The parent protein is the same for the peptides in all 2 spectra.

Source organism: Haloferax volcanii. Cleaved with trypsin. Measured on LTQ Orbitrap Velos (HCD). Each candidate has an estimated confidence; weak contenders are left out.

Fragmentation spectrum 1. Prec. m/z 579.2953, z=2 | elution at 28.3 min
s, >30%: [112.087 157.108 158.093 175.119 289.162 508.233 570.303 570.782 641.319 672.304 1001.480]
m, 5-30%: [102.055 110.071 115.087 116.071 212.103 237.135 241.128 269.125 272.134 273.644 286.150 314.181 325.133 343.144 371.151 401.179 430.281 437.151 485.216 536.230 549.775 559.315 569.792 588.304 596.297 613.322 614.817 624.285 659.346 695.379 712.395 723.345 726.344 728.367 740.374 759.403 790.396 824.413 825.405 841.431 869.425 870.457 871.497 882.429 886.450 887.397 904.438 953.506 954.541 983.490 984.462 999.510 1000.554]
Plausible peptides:
  RPNMAAVENR (0.99)
Assigned peaks:
m/z 175.119: y1
m/z 289.162: y2
m/z 588.304: y5
m/z 659.346: y6
m/z 790.396: y7
m/z 904.438: y8
m/z 1001.480: y9
m/z 641.319: b6
m/z 740.374: b7
m/z 869.425: b8
m/z 983.490: b9
m/z 157.108: y1-H2O
m/z 158.093: y1-NH3
m/z 272.134: y2-NH3
m/z 401.179: y3-NH3
m/z 570.303: y5-H2O
m/z 286.150: y5-NH3²⁺
m/z 887.397: y8-NH3
m/z 984.462: y9-NH3
m/z 237.135: b2-NH3
m/z 624.285: b6-NH3
m/z 613.322: a6
m/z 712.395: a7
m/z 841.431: a8
m/z 570.782: precursor-NH3²⁺
m/z 212.103: int PN
m/z 343.144: int PNM
m/z 485.216: int PNMAA
m/z 102.055: immonium E
m/z 112.087: immonium R-NH3

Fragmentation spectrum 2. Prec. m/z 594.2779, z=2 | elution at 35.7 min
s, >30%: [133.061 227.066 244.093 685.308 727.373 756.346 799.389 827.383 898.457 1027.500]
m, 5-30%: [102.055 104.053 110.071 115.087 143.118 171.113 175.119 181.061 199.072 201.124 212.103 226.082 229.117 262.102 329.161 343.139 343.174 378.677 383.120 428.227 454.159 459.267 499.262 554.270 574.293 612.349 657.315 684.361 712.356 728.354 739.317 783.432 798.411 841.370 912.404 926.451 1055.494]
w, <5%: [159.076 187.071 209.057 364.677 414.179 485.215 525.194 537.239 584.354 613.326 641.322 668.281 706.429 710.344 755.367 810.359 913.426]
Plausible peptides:
  DARPNMAAVEN (0.99)
Assigned peaks:
m/z 133.061: y1
m/z 262.102: y2
m/z 187.071: b2
m/z 343.174: b3
m/z 554.270: b5
m/z 685.308: b6
m/z 756.346: b7
m/z 378.677: b7²⁺
m/z 827.383: b8
m/z 926.451: b9
m/z 1055.494: b10
m/z 244.093: y2-H2O
m/z 537.239: b5-NH3
m/z 668.281: b6-NH3
m/z 739.317: b7-NH3
m/z 810.359: b8-NH3
m/z 159.076: a2
m/z 657.315: a6
m/z 728.354: a7
m/z 799.389: a8
m/z 898.457: a9
m/z 1027.500: a10
m/z 414.179: int PNMA
m/z 485.215: int PNMAA
m/z 102.055: immonium E
m/z 104.053: immonium M

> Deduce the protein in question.
NUDIX domain-containing protein (JK351_12485, A0A8T5C3S2).

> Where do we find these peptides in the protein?
DARPNMAAVEN (177-187), RPNMAAVENR (179-188).

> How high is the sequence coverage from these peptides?
Covered residues: 12/413 (3%).